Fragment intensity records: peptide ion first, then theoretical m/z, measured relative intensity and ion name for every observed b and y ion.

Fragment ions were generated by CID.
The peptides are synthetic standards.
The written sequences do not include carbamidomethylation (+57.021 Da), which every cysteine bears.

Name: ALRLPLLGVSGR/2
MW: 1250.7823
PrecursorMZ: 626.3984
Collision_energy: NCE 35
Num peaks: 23
185.128 2 b2
319.172 4 y3
341.230 29 b3
399.745 2 y8²⁺
418.241 5 y4
454.314 9 b4
456.287 2 y9²⁺
467.316 1 b9²⁺
475.262 14 y5
534.338 11 y10²⁺
539.343 2 b11²⁺
551.366 1 b5
588.346 10 y6
590.880 3 y11²⁺
664.450 8 b6
701.430 5 y7
777.535 18 b7
798.483 100 y8
834.556 12 b8
911.567 53 y9
933.624 20 b9
1020.656 6 b10
1077.678 11 b11

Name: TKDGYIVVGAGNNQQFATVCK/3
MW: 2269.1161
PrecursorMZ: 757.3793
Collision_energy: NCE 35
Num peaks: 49
230.150 1 b2
289.652 2 y5²⁺
307.143 18 y2
339.676 1 b6²⁺
345.177 1 b3
406.212 14 y3
427.215 2 y7²⁺
467.256 1 b9²⁺
491.245 3 y8²⁺
502.774 4 b10²⁺
507.260 31 y4
531.285 4 b11²⁺
548.266 10 y9²⁺
565.262 6 b5
578.297 26 y5
588.306 6 b12²⁺
605.288 7 y10²⁺
633.798 18 y11²⁺
645.328 8 b13²⁺
669.317 13 y12²⁺
678.346 25 b6
697.828 100 y13²⁺
709.357 17 b14²⁺
725.365 41 y6
747.362 40 y14²⁺
773.386 5 b15²⁺
777.414 35 b7
796.896 28 y15²⁺
846.921 6 b16²⁺
853.424 34 y7
876.483 61 b8
882.439 14 b17²⁺
932.963 5 b18²⁺
933.504 14 b9
934.970 5 y17²⁺
963.481 4 y18²⁺
981.482 13 y8
982.497 15 b19²⁺
1004.541 14 b10
1020.994 7 y19²⁺
1061.563 7 b11
1062.513 11 b20²⁺
1095.525 6 y9
1175.605 4 b12
1209.568 3 y10
1266.590 8 y11
1289.648 2 b13
1394.648 4 y13
1417.707 2 b14

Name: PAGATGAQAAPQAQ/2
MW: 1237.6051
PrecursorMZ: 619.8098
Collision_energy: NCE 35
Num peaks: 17
218.114 2 y2
226.119 2 b3
297.156 3 b4
398.203 1 b5
443.225 100 y4
514.262 23 y5
526.262 7 b7
585.299 11 y6
654.321 10 b8
713.358 7 y7
725.358 24 b9
796.395 99 b10
841.416 2 y9
893.448 2 b11
942.464 3 y10
1021.506 6 b12
1092.543 14 b13

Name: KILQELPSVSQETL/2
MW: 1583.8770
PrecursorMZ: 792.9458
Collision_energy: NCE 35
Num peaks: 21
355.270 3 b3
362.192 3 y3
483.329 2 b4
490.251 2 y4
577.283 27 y5
612.372 12 b5
676.875 21 b12²⁺
725.456 100 b6
727.398 39 b13²⁺
763.383 3 y7
822.508 4 b7
860.436 97 y8
909.540 5 b8
973.520 12 y9
1008.609 70 b9
1095.641 8 b10
1102.563 4 y10
1223.699 8 b11
1230.621 6 y11
1343.705 2 y12
1352.742 8 b12

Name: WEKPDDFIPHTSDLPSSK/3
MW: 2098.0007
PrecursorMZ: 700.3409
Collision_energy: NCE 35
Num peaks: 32
271.142 4 b4²⁺
316.129 10 b2
328.656 10 b5²⁺
418.230 10 y4
444.224 6 b3
486.243 8 y9²⁺
516.245 4 b8²⁺
531.314 33 y5
534.770 78 y10²⁺
591.312 18 y11²⁺
633.301 14 b10²⁺
646.341 8 y6
656.304 20 b5
664.846 39 y12²⁺
683.825 33 b11²⁺
722.359 29 y13²⁺
727.341 4 b12²⁺
733.373 14 y7
771.331 37 b6
779.873 6 y14²⁺
784.854 41 b13²⁺
828.399 100 y15²⁺
834.420 29 y8
841.396 12 b14²⁺
892.447 35 y16²⁺
918.399 14 b7
933.439 6 b16²⁺
956.968 27 y17²⁺
971.479 8 y9
976.955 6 b17²⁺
1031.483 51 b8
1068.532 51 y10

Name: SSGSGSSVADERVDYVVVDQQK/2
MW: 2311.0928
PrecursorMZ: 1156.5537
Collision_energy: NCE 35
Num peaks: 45
376.146 1 b5
403.230 13 y3
463.178 3 b6
518.257 31 y4
550.210 2 b7
617.325 31 y5
649.279 5 b8
667.795 1 b14²⁺
716.394 27 y6
720.316 3 b9
739.386 9 y12²⁺
749.326 3 b15²⁺
796.899 3 y13²⁺
798.860 7 b16²⁺
815.462 14 y7
832.418 7 y14²⁺
835.343 27 b10
848.395 9 b17²⁺
881.952 5 y15²⁺
897.929 5 b18²⁺
925.468 5 y16²⁺
964.385 2 b11
968.984 5 y17²⁺
978.525 85 y8
997.495 7 y18²⁺
1019.472 4 b20²⁺
1041.011 6 y19²⁺
1069.522 26 y20²⁺
1083.501 12 b21²⁺
1093.552 29 y9
1113.038 15 y21²⁺
1120.487 17 b12
1192.621 8 y10
1219.555 13 b13
1334.582 98 b14
1348.722 14 y11
1477.765 100 y12
1497.645 21 b15
1592.792 17 y13
1596.714 45 b16
1663.829 10 y14
1695.782 52 b17
1762.897 3 y15
1794.850 48 b18
1909.877 59 b19

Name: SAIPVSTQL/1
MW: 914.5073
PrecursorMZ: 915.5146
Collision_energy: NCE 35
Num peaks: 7
448.240 3 y4
468.282 5 b5
555.314 4 b6
644.361 100 y6
656.361 7 b7
757.445 7 y7
784.420 21 b8

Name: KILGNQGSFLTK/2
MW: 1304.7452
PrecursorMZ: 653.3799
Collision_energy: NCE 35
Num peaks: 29
242.186 6 b2
248.160 10 y2
326.687 4 y6²⁺
327.700 3 b6²⁺
355.270 6 b3
356.211 1 b7²⁺
361.245 6 y3
390.716 19 y7²⁺
399.727 3 b8²⁺
412.292 3 b4
447.738 3 y8²⁺
473.261 2 b9²⁺
476.248 1 y9²⁺
508.313 10 y4
526.335 5 b5
532.790 15 y10²⁺
580.327 10 b11²⁺
589.332 26 y11²⁺
595.345 21 y5
711.415 3 b7
780.425 12 y7
798.447 7 b8
894.468 12 y8
945.515 11 b9
951.489 60 y9
1058.599 36 b10
1064.573 100 y10
1159.647 22 b11
1177.658 32 y11